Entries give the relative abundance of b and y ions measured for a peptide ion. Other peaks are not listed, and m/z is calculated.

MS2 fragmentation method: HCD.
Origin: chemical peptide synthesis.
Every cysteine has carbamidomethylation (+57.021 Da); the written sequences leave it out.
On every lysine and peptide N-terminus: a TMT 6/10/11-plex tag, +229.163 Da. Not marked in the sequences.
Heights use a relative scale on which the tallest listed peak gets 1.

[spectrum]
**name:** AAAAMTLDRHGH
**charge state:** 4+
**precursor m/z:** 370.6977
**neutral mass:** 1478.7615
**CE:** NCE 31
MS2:
156.077 : 0.35 = y1
213.098 : 0.15 = y2
253.633 : 0.04 = y4(2+)
301.207 : 0.30 = b1
311.146 : 0.06 = y5(2+)
367.688 : 0.14 = y6(2+)
372.244 : 0.88 = b2
418.212 : 0.40 = y7(2+)
443.282 : 1.00 = b3
483.732 : 0.17 = y8(2+)
506.258 : 0.07 = y4
514.319 : 0.46 = b4
519.251 : 0.05 = y9(2+)
621.285 : 0.21 = y5
645.359 : 0.02 = b5
734.369 : 0.12 = y6
835.417 : 0.11 = y7

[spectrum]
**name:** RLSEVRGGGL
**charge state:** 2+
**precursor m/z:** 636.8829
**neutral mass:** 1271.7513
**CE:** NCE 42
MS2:
132.102 : 0.30 = y1
189.123 : 0.38 = y2
246.145 : 0.04 = y3
303.166 : 0.08 = y4
386.271 : 0.42 = b1
407.753 : 0.06 = b5(2+)
459.267 : 0.10 = y5
485.803 : 0.25 = b6(2+)
514.314 : 0.07 = b7(2+)
542.825 : 0.06 = b8(2+)
558.336 : 1.00 = y6
571.336 : 0.25 = b9(2+)
586.387 : 0.06 = b3
715.430 : 0.53 = b4
774.410 : 0.38 = y8
814.498 : 0.13 = b5
887.495 : 0.53 = y9

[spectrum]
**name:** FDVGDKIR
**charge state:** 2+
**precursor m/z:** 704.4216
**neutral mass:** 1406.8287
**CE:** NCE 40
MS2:
175.119 : 0.84 = y1
288.203 : 0.11 = y2
377.239 : 0.21 = b1
458.793 : 0.37 = y6(2+)
492.266 : 1.00 = b2
560.824 : 0.11 = b6(2+)
591.334 : 0.12 = b3
617.366 : 0.09 = b7(2+)
645.461 : 0.75 = y3
648.355 : 0.10 = b4
763.382 : 0.67 = b5
817.509 : 0.19 = y5
916.578 : 0.86 = y6
1031.605 : 0.24 = y7
1120.640 : 0.08 = b6

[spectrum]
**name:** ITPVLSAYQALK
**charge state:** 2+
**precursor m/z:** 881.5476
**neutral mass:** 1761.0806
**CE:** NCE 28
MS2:
343.254 : 0.83 = b1
376.276 : 0.56 = y1
444.302 : 1.00 = b2
489.360 : 0.17 = y2
560.397 : 0.20 = y3
640.423 : 0.27 = b4
659.900 : 0.19 = y10(2+)
710.424 : 0.21 = y11(2+)
753.507 : 0.24 = b5
840.539 : 0.15 = b6
851.519 : 0.25 = y5
911.576 : 0.19 = b7
922.556 : 0.17 = y6
1009.588 : 0.32 = y7
1122.672 : 0.19 = y8
1273.735 : 0.09 = b10
1318.793 : 0.90 = y10
1386.819 : 0.18 = b11
1419.841 : 0.51 = y11

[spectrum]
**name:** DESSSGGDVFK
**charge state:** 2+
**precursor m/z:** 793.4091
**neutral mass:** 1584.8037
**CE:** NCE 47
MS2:
345.197 : 1.00 = b1
376.276 : 0.45 = y1
474.240 : 0.41 = b2
523.344 : 0.20 = y2
561.272 : 0.19 = b3
621.314 : 0.08 = y10(2+)
622.413 : 0.09 = y3
648.304 : 0.08 = b4
735.336 : 0.04 = b5
792.357 : 0.04 = b6
849.379 : 0.03 = b7
964.406 : 0.20 = b8
1063.474 : 0.01 = b9

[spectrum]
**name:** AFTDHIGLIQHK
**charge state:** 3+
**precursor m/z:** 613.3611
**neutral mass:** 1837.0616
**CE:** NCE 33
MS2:
257.171 : 0.13 = y2(2+)
301.207 : 0.03 = b1
321.200 : 0.04 = y3(2+)
376.276 : 0.41 = y1
377.742 : 0.06 = y4(2+)
401.208 : 0.76 = b5(2+)
434.284 : 0.03 = y5(2+)
448.276 : 0.02 = b2
457.750 : 0.17 = b6(2+)
462.795 : 0.15 = y6(2+)
486.261 : 1.00 = b7(2+)
513.335 : 0.60 = y2
519.337 : 0.12 = y7(2+)
542.803 : 0.49 = b8(2+)
549.323 : 0.04 = b3
587.867 : 0.08 = y8(2+)
599.345 : 0.15 = b9(2+)
641.393 : 0.34 = y3
663.374 : 0.13 = b10(2+)
664.350 : 0.59 = b4
695.904 : 0.01 = y10(2+)
731.904 : 0.03 = b11(2+)
754.477 : 0.21 = y4
769.438 : 0.02 = y11(2+)
801.409 : 0.28 = b5
867.561 : 0.05 = y5
914.493 : 0.04 = b6
924.583 : 0.20 = y6
971.515 : 0.04 = b7
1037.667 : 0.02 = y7
1084.599 : 0.04 = b8
1197.683 : 0.02 = b9
1325.741 : 0.01 = b10

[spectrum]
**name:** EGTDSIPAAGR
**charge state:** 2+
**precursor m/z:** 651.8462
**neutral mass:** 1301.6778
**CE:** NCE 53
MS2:
175.119 : 0.57 = y1
232.140 : 0.14 = y2
303.178 : 0.11 = y3
359.213 : 0.31 = b1
374.215 : 0.05 = y4
416.234 : 0.20 = b2
471.267 : 0.32 = y5
517.282 : 0.14 = b3
584.352 : 0.03 = y6
632.309 : 1.00 = b4
671.383 : 0.18 = y7
719.341 : 0.31 = b5
786.410 : 0.03 = y8
832.425 : 0.04 = b6
944.480 : 0.02 = y10

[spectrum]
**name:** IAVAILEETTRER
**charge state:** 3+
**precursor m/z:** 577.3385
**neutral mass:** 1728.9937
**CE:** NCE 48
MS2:
175.119 : 0.33 = y1
230.635 : 0.02 = y3(2+)
281.159 : 0.03 = y4(2+)
304.162 : 0.10 = y2
331.683 : 0.08 = y5(2+)
343.254 : 0.30 = b1
396.204 : 0.06 = y6(2+)
414.291 : 0.64 = b2
460.263 : 0.04 = y3
460.725 : 0.01 = y7(2+)
513.360 : 0.81 = b3
517.267 : 0.04 = y8(2+)
561.310 : 0.02 = y4
573.809 : 0.02 = y9(2+)
584.397 : 1.00 = b4
609.328 : 0.02 = y10(2+)
658.862 : 0.02 = y11(2+)
662.358 : 0.04 = y5
694.381 : 0.03 = y12(2+)
697.481 : 0.21 = b5
791.401 : 0.02 = y6
810.565 : 0.02 = b6
920.443 : 0.02 = y7
1033.527 : 0.02 = y8